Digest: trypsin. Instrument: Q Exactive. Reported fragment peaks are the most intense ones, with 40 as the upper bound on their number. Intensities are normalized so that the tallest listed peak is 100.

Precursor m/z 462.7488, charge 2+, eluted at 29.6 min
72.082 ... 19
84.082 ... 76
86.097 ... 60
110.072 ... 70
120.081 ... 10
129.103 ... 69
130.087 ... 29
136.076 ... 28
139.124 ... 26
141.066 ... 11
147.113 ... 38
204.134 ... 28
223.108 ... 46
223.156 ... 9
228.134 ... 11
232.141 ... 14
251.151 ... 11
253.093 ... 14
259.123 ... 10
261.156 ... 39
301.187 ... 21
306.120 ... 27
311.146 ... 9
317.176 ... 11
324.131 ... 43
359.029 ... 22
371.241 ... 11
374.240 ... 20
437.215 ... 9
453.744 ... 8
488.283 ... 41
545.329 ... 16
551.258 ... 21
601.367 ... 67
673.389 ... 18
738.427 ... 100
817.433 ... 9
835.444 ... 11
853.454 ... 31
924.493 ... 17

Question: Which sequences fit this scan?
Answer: ADHLNLGGK
Estimated confidence: 0.99
Other possibilities: none close

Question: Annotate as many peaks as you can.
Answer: y1 +K 147.113; y2 +G 204.134; y3 +G 261.156; y4 +L 374.240; y5 +N 488.283; y6 +L 601.367; y6++ 301.187; y7 +H 738.427; y8 +D 853.454; b3 +ADH 324.131; b4 +L 437.215; b5 +N 551.258; y1-H2O 129.103; y1-NH3 130.087; y8-H2O 835.444; b3-H2O 306.120; prec-H2O++ 453.744; prec 924.493; internal HL-CO 223.156; internal LN 228.134; internal HL 251.151; internal DH 253.093; imm. K-NH3 84.082; imm. L/I 86.097; imm. H 110.072

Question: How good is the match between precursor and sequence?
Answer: Compared with the calculated m/z (462.7485), the error amounts to +0.6 ppm.

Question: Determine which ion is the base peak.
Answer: Peak at m/z 738.427, assigned y7: the last 7 residues (HLNLGGK), charge 1+.

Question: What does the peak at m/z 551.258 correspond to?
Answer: m/z 551.258 is b5: the first 5 residues (ADHLN), charge 1+.

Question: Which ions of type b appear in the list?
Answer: b3, b4 and b5.